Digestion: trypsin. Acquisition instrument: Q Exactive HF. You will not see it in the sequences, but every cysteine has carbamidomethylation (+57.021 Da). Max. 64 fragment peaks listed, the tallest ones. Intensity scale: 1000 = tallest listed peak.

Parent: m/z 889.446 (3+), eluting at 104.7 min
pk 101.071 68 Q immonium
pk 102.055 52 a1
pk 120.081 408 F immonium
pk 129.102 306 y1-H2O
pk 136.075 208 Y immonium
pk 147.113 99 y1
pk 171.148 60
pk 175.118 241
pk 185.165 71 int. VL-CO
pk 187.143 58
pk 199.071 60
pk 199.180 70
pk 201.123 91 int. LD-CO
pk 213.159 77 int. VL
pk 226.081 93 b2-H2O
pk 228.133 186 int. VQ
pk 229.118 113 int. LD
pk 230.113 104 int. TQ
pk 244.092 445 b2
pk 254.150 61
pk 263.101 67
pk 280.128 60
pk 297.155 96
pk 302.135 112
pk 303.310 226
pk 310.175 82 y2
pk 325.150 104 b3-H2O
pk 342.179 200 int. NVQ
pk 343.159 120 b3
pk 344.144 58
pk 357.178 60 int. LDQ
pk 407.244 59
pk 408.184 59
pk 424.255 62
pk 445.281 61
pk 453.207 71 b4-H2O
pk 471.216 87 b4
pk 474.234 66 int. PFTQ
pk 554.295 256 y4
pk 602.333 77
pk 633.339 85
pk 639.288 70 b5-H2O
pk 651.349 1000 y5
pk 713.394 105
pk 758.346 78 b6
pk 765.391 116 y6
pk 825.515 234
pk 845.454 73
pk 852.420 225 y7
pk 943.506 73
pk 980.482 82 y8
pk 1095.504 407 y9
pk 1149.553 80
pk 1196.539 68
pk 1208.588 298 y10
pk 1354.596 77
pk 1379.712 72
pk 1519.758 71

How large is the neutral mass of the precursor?
2665.316 Da, where the mass equals 3 times (m/z − 1.00728).

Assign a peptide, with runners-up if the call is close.
1. ENVQWTKPFTQVLDQSNPPFYK (99%)